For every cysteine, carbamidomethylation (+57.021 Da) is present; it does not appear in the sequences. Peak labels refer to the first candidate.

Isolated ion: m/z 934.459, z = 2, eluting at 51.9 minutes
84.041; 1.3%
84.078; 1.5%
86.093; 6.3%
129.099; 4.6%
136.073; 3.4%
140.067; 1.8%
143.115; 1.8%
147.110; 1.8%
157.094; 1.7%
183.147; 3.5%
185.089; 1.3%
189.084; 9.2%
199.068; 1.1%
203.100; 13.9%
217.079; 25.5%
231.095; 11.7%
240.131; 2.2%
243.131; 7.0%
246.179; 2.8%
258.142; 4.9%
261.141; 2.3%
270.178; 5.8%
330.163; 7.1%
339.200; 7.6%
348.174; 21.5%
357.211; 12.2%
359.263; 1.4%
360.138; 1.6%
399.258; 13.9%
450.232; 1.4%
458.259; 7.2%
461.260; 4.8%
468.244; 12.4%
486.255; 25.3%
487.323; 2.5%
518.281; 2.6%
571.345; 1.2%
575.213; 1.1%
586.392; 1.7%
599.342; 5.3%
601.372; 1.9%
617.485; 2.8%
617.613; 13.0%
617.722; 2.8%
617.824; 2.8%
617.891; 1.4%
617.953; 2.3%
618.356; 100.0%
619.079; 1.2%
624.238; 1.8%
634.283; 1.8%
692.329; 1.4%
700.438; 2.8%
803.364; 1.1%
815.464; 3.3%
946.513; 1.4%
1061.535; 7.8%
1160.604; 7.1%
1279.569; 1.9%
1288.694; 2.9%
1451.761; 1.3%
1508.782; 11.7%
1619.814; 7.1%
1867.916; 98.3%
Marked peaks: p (1867.916) | a2 (203.100) | y13 (1508.782) | b2 (231.095) | y9 (1061.535) | y10 (1160.604) | y14-H2O (1619.814) | y7 (815.464) | y11 (1288.694) | y2 (246.179) | y6 (700.438) | y4 (487.323) | y5 (586.392) | b3 (360.138) | y3 (359.263) | y8 (946.513) | y12 (1451.761) | b14-NH3^2 (803.364)
Proposed sequence: TEEGYKVDMDNVQIVK
Assignment confidence: almost certain, 99%
Chemical formula: C80H130N20O29S; Monoisotopic mass: 1866.9033 Da; Bonds covered: 13 of 15; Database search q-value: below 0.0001; Measured neutral mass: 1866.903 Da

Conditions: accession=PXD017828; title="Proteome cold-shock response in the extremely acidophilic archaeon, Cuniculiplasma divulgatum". Sample from Cuniculiplasma divulgatum. Recorded for this sample: strain: S5 (JCM 30642T); material: cells; medium: modified DSMZ medium 88. Protease for the digest: trypsin.